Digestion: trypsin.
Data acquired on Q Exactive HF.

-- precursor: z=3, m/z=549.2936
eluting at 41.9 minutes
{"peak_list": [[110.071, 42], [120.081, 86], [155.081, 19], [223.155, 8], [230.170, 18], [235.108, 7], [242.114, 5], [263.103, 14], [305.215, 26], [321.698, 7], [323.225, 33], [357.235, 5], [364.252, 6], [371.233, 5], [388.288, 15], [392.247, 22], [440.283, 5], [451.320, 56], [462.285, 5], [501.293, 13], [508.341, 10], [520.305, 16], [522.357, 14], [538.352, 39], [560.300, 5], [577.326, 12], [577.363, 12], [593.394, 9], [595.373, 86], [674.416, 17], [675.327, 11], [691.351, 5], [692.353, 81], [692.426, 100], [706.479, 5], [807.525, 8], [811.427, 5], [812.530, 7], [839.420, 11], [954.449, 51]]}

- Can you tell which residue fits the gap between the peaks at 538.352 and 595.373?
  Delta = 57.021; match: glycine (G) (residue mass 57.021).

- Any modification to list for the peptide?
  Modified: yes (a TMTpro tag on the N-terminus and a TMTpro tag on K10).

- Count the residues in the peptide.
  10 residues long.

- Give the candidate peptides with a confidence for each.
  (tmtpro)-SQGDFDPGSK(tmtpro) [very high, 99%]

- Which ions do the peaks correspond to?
  692.426 y4
595.373 y3
120.081 imm(F)
692.353 b4
451.320 y1
954.449 b6
538.352 y2
305.215 tag ion
392.247 b1
155.081 int(PG)
674.416 y4-H2O
520.305 b2
263.103 int(DF)
577.363 y3-H2O
577.326 b3
675.327 b4-NH3
839.420 b5
235.108 int(DF-CO)
364.252 a1
242.114 int(PGS)
560.300 b3-NH3
811.427 a5

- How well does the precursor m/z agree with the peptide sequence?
  The computed m/z is 549.2941; the error is therefore -0.9 ppm.

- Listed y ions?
  y1, y2, y3 and y4.